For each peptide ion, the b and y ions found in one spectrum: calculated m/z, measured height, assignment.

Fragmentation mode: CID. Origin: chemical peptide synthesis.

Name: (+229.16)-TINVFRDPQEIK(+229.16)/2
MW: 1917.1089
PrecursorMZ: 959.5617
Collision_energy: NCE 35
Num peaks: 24
331.218 2 b1
376.276 27 y1
444.302 2 b2
489.360 8 y2
558.345 3 b3
618.402 3 y3
650.864 2 b9^2
657.413 3 b4
680.893 2 y9^2
715.385 9 b10^2
746.461 2 y4
771.927 5 b11^2
794.456 3 y11^2
804.482 4 b5
843.514 100 y5
1075.610 93 b7
1114.642 2 y7
1261.710 3 y8
1300.721 4 b9
1360.779 1 y9
1429.764 20 b10
1474.822 4 y10
1542.848 12 b11
1587.906 2 y11

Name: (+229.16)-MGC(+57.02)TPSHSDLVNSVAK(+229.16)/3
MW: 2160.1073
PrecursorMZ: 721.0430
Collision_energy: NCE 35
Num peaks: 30
376.276 22 y1
418.232 2 b2
447.313 56 y2
500.731 15 b7^2
537.821 2 y8^2
544.247 12 b8^2
546.381 22 y3
578.263 10 b3
581.337 2 y9^2
601.760 44 b9^2
633.413 29 y4
649.867 12 y10^2
658.302 100 b10^2
679.310 17 b4
693.383 54 y11^2
707.836 68 b11^2
747.456 63 y5
764.858 54 b12^2
792.433 7 y13^2
808.374 34 b13^2
846.525 24 y6
857.908 12 b14^2
863.395 12 b6
872.448 5 y14^2
893.427 27 b15^2
900.959 2 y15^2
959.609 10 y7
1000.454 5 b7
1074.636 5 y8
1161.668 5 y9

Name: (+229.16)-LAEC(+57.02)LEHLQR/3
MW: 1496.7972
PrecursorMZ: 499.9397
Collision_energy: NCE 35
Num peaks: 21
175.119 12 y1
277.164 53 y4^2
303.178 25 y2
341.685 6 y5^2
343.254 6 b1
398.227 7 y6^2
414.291 18 b2
416.262 66 y3
478.243 36 y7^2
541.779 85 b7^2
543.334 48 b3
553.320 100 y4
578.282 8 y9^2
598.321 18 b8^2
662.350 34 b9^2
682.363 50 y5
703.365 53 b4
795.447 11 y6
816.449 25 b5
945.491 31 b6
955.478 1 y7

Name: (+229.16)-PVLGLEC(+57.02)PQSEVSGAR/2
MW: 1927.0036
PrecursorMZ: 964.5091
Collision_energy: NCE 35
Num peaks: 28
303.178 1 y3
327.223 2 b1
390.210 6 y4
426.291 66 b2
489.278 22 y5
539.375 64 b3
596.397 57 b4
618.321 4 y6
705.353 11 y7
709.481 47 b5
833.411 4 y8
838.524 84 b6
930.464 67 y9
998.554 53 b7
1090.495 82 y10
1095.607 1 b8
1219.537 48 y11
1223.666 12 b9
1310.698 5 b10
1332.621 23 y12
1389.643 100 y13
1439.740 16 b11
1502.727 48 y14
1538.809 11 b12
1601.795 5 y15
1625.841 3 b13
1682.862 2 b14
1753.899 12 b15

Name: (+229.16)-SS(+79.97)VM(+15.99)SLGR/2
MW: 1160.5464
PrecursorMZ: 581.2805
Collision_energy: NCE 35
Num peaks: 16
175.119 12 y1
232.140 15 y2
290.150 2 y5^2
317.202 12 b1
339.684 4 y6^2
345.224 16 y3
423.183 2 y7^2
432.257 41 y4
484.201 40 b2
583.269 2 b3
678.360 100 y6
730.304 29 b4
817.336 5 b5
845.359 6 y7
930.421 3 b6
987.442 14 b7

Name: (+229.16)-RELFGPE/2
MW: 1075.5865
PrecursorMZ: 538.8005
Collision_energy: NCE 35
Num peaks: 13
245.113 100 y2
302.135 49 y3
386.271 22 b1
388.237 43 b4^2
416.748 80 b5^2
449.203 16 y4
465.274 75 b6^2
515.314 34 b2
562.287 9 y5
628.398 23 b3
691.330 1 y6
775.466 27 b4
832.488 29 b5

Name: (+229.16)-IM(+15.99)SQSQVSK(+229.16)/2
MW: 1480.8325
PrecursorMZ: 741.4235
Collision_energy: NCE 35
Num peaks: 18
343.254 77 b1
376.276 50 y1
453.266 1 y6^2
463.308 100 y2
490.290 15 b2
562.376 39 y3
570.300 9 y8^2
577.322 11 b3
690.435 27 y4
705.380 35 b4
777.467 73 y5
792.412 15 b5
905.525 29 y6
920.471 32 b6
992.557 55 y7
1019.539 51 b7
1106.571 30 b8
1139.593 46 y8

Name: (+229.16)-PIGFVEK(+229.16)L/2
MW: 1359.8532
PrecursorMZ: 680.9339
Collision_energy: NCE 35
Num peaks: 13
327.223 2 b1
440.307 45 b2
489.360 59 y2
497.328 28 b3
615.387 100 b7^2
618.402 37 y3
644.397 34 b4
717.471 36 y4
743.465 28 b5
864.539 27 y5
872.508 50 b6
921.561 90 y6
1034.645 16 y7